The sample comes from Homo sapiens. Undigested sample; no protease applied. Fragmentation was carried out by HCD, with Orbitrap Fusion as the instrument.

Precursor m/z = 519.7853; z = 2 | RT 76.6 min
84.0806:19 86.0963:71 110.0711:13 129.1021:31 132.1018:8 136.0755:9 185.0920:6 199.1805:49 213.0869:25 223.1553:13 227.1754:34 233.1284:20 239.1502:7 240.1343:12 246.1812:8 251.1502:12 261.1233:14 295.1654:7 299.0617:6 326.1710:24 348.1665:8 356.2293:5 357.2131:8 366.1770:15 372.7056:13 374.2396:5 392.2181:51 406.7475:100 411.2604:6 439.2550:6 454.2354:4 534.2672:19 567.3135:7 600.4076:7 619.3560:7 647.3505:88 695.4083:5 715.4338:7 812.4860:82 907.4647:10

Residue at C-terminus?
Leucine or isoleucine, L/I.

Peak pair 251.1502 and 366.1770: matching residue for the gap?
The distance between the peaks is 115.0268, which fits the residue mass of aspartate (D), 115.0269.

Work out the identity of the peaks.
- 647.35: b_6
- 86.10: immonium L/I
- 392.22: y_3
- 213.09: int. DP
- 326.17: int. IDP
- 233.13: int. PY-CO
- 534.27: b_5
- 366.18: b_3
- 261.12: int. PY
- 223.16: a_2
- 110.07: immonium H
- 372.71: b_7^2
- 251.15: b_2
- 907.46: b_8
- 136.08: immonium Y
- 348.17: b_3-H2O
- 132.10: y_1
- 619.36: a_6
- 295.17: y_2
- 185.09: int. DP-CO
- 454.24: b_8^2

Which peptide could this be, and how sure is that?
HIDPALPYI
Match probability: 99%
Also possible: n/a
Looks chimeric with: LLPDLIQKV (2+, m/z 519.83): b_2 227.18, y_2 246.18, y_3 374.24, b_4 439.26, y_5 600.41, y_6 715.43, y_7 812.49